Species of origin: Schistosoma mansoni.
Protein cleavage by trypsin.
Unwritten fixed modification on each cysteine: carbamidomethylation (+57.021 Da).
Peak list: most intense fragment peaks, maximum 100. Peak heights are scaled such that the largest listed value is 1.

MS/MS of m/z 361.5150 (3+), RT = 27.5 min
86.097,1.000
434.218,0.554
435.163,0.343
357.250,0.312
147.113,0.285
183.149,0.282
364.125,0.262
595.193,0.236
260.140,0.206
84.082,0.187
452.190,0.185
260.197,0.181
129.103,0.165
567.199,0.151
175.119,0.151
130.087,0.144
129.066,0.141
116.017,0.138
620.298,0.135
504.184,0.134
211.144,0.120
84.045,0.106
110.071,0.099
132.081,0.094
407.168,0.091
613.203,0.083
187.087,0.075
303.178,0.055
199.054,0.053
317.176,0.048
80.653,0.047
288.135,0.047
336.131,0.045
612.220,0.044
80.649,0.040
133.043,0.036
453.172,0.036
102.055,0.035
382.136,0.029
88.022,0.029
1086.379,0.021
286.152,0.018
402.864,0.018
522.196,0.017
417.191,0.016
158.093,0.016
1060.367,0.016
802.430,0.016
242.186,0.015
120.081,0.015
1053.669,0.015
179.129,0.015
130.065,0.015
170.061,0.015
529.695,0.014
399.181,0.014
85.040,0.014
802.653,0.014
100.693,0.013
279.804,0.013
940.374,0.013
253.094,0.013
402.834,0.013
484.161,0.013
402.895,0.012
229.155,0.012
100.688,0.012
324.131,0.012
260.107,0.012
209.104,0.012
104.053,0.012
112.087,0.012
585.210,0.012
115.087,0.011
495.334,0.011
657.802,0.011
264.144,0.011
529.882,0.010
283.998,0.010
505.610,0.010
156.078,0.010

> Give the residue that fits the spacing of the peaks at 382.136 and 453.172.
The spacing comes out at 71.036. That corresponds to alanine (A), residue mass 71.037.

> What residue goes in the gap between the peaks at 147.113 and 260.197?
Between the peaks lies a gap of 113.084, matching leucine or isoleucine (L/I), for which the residue mass is 113.084.

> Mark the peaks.
84.05 [E-H2O immonium], 84.08 [K-NH3 immonium], 86.10 [L/I immonium], 102.06 [a_1], 110.07 [H immonium], 129.10 [y_1-H2O], 130.09 [y_1-NH3], 133.04 [C(cam) immonium], 147.11 [y_1], 179.13 [y_3 2+], 183.15 [internal IP-CO], 209.10 [internal HA], 211.14 [internal IP], 242.19 [y_2-H2O], 253.09 [internal DH], 260.20 [y_2], 324.13 [internal DHA], 357.25 [y_3], 364.13 [b_3-H2O], 382.14 [b_3], 435.16 [b_4-H2O], 453.17 [b_4], 484.16 [internal DHAC], 585.21 [a_5], 595.19 [b_5-H2O], 613.20 [b_5]

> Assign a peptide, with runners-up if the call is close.
- EDHACIPLK [confident]